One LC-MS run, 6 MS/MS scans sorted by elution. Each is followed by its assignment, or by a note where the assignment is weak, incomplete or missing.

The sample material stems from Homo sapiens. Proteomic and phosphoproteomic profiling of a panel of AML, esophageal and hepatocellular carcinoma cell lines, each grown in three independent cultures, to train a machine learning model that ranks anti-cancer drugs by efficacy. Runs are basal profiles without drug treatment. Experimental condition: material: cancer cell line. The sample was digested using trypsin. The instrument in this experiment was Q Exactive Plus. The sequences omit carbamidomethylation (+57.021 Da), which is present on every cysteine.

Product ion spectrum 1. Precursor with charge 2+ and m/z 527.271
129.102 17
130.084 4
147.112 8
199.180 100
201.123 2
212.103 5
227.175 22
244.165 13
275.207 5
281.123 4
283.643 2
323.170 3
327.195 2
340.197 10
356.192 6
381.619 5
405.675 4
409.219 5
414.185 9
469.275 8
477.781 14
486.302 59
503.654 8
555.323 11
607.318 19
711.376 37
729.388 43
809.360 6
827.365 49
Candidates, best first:
* IISSS[Phospho]PNKK | highly likely
Molecular formula: C42H77N12O17P
Theoretical neutral mass: 1052.5267 Da
Species: Homo sapiens
Assignments:
- y1 +K, 147.112
- y2 +K, 275.207
- y4 +PN, 486.302
- y7 +SSS[Phospho], 827.365
- y7^2+, 414.185
- b2 +II, 227.175
- y1-H2O, 129.102
- y1-NH3, 130.084
- y4-NH3, 469.275
- y5-H3PO4, 555.323
- y7-H3PO4, 729.388
- y7-H2O, 809.360
- y7-NH3^2+, 405.675
- a2, 199.180
- int IS, 201.123
- int PN, 212.103
- int PNK, 340.197

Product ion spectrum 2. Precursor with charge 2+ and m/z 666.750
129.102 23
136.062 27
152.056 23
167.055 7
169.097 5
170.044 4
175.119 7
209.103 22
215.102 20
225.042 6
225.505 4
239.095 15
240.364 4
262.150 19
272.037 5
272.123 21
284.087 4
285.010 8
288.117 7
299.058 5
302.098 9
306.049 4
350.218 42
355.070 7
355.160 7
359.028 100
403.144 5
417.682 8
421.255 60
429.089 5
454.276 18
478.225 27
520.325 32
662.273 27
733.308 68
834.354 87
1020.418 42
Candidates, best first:
* VDGETAS[Phospho]DSESR | almost certain
Molecular formula: C47H78N15O28P
Theoretical neutral mass: 1331.4878 Da
Species: Homo sapiens
Assignments:
- y1 +R, 175.119
- y2 +S, 262.150
- y4 +SE, 478.225
- b2 +VD, 215.102
- b3 +G, 272.123
- y6-H3PO4, 662.273
- y7-H3PO4, 733.308
- y8-H3PO4, 834.354
- y8-H3PO4^2+, 417.682
- y10-H3PO4, 1020.418
- int DGE-H2O, 284.087
- int GET, 288.117
- int DGE, 302.098
- int DGET, 403.144

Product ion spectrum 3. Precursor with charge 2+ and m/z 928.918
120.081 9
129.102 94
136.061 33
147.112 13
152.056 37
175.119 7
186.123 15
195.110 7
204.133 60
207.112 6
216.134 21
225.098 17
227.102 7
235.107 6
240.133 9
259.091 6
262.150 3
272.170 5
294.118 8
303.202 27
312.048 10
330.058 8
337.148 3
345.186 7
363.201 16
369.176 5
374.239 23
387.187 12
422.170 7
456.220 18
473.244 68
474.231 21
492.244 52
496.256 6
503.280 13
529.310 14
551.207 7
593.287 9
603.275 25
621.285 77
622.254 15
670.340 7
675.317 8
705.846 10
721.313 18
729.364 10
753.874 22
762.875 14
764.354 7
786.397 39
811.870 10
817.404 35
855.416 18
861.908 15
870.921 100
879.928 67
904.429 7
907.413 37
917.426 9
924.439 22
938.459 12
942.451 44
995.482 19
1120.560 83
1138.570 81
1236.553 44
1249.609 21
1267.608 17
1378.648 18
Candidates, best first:
* FSKEEPVSS[Phospho]GPEEAVGK | highly likely
Molecular formula: C77H122N19O32P
Theoretical neutral mass: 1855.8241 Da
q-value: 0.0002
Species: Homo sapiens
Assignments:
- y1 +K, 147.112
- y2 +G, 204.133
- y3 +V, 303.202
- y4 +A, 374.239
- y5 +E, 503.280
- y8 +GPE, 786.397
- y12, 1236.553
- y15^2+ +KEE, 811.870
- b2 +FS, 235.107
- b3 +K, 363.201
- b4 +E, 492.244
- b5 +E, 621.285
- b7 +PV, 817.404
- b8 +S, 904.429
- y1-H2O, 129.102
- y2-H2O, 186.123
- y9-H3PO4, 855.416
- y10-H3PO4, 942.451
- y12-H3PO4, 1138.570
- y13-H3PO4, 1267.608
- y15-H3PO4^2+, 762.875
- b4-H2O, 474.231
- b5-H2O, 603.275
- a2, 207.112
- a5, 593.287
- p-H3PO4^2+, 879.928
- int SK, 216.134
- int EP, 227.102
- int EE, 259.091
- int KEE-H2O, 369.176
- int KEE, 387.187
- Imm-F, 120.081

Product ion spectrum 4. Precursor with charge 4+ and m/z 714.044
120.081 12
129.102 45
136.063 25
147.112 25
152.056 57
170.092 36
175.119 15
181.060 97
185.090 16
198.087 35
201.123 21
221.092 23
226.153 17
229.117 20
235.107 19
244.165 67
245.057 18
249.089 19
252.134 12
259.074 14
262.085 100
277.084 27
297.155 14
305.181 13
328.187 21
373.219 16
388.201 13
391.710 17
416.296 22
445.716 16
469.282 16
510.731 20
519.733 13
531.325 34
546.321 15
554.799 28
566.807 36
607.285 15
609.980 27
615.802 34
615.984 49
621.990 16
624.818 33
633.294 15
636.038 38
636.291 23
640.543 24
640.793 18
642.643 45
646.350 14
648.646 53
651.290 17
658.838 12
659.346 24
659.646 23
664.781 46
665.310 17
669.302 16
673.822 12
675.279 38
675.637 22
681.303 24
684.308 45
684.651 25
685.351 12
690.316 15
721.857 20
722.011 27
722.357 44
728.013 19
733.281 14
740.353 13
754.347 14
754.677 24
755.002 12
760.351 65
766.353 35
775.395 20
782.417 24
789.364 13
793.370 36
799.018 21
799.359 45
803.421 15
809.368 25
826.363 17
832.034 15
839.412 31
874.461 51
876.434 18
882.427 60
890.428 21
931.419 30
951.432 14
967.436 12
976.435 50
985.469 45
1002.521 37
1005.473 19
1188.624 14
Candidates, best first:
* NM[Oxidation]VDLVNTHHLHS[Phospho]S[Phospho]SDDEDDRLK | less likely
* NM[Oxidation]VDLVNTHHLHS[Phospho]SS[Phospho]DDEDDRLK | less likely
* NM[Oxidation]VDLVNTHHLHSS[Phospho]S[Phospho]DDEDDRLK | less likely
The doubt is over which residue is modified.
Assignments, taking the likeliest candidate:
- y1 +K, 147.112
- y3 +RL, 416.296
- y4 +D, 531.325
- y5 +D, 646.350
- y6 +E, 775.395
- y6^2+, 388.201
- y7 +D, 890.428
- y7^2+, 445.716
- b2 +NM[Oxidation], 262.085
- y1-H2O, 129.102
- y12-H3PO4^2+, 733.281
- b2-CH4SO, 198.087
- b2-NH3, 245.057
- b3-CH4SO, 297.155

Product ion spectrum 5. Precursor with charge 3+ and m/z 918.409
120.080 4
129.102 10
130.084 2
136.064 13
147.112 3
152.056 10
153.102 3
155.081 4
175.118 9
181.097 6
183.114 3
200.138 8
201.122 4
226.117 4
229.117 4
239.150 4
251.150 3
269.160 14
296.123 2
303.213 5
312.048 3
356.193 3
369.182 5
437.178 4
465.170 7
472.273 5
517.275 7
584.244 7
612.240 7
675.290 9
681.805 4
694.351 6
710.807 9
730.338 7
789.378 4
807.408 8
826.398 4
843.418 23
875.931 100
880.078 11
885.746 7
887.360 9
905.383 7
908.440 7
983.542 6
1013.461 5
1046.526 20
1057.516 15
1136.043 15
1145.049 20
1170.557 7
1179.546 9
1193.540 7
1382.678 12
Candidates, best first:
* KAS[Phospho]PEAAST[Phospho]PRDPIDVDLPEEAER | more likely than not
* KAS[Phospho]PEAAS[Phospho]TPRDPIDVDLPEEAER | less likely
The doubt is over which residue is modified.
Species: Homo sapiens
Assignments, taking the likeliest candidate:
- y1 +R, 175.118
- y6, 730.338
- y7 +L, 843.418
- y9 +VD, 1057.516
- y12 +PID, 1382.678
- y15^2+ +PRD, 875.931
- b2 +KA, 200.138
- y7-NH3, 826.398
- y21-H3PO4^2+, 1145.049
- b2-NH3, 183.114
- b3-H3PO4, 269.160
- b9-H3PO4, 905.383
- p-H3PO4^3+, 885.746
- int ID-CO, 201.122
- int ID, 229.117
- int PRDPID, 694.351

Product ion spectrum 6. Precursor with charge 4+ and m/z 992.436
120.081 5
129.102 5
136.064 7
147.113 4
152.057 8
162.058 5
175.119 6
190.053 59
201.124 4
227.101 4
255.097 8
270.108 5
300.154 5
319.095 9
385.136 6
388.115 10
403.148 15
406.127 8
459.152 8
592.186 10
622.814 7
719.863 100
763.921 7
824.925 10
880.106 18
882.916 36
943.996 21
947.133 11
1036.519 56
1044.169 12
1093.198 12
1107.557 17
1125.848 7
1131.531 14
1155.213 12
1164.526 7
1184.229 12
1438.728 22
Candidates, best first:
* [Acetyl]-M[Oxidation]ESADFYEAEPRPPMSSHLQS[Phospho]PPHAPSSAAFGFPR | more likely than not
* [Acetyl]-M[Oxidation]ESADFYEAEPRPPMSS[Phospho]HLQSPPHAPSSAAFGFPR | less likely
* [Acetyl]-M[Oxidation]ESADFYEAEPRPPMS[Phospho]SHLQSPPHAPSSAAFGFPR | less likely
The doubt is over which residue is modified.
Species: Homo sapiens
Assignments, taking the likeliest candidate:
- y1 +R, 175.119
- y10, 1036.519
- y11 +A, 1107.557
- y12^2+ +H, 622.814
- y14 +PP, 1438.728
- y14^2+, 719.863
- y30^3+, 1125.848
- b1 +[Acetyl]-M[Oxidation], 190.053
- b2 +E, 319.095
- b3 +S, 406.127
- b5 +AD, 592.186
- b2-CH4SO, 255.097
- b3-H2O, 388.115
- b4-H2O, 459.152
- a1, 162.058
- int EP, 227.101
- int ESAD, 403.148
- Imm-F, 120.081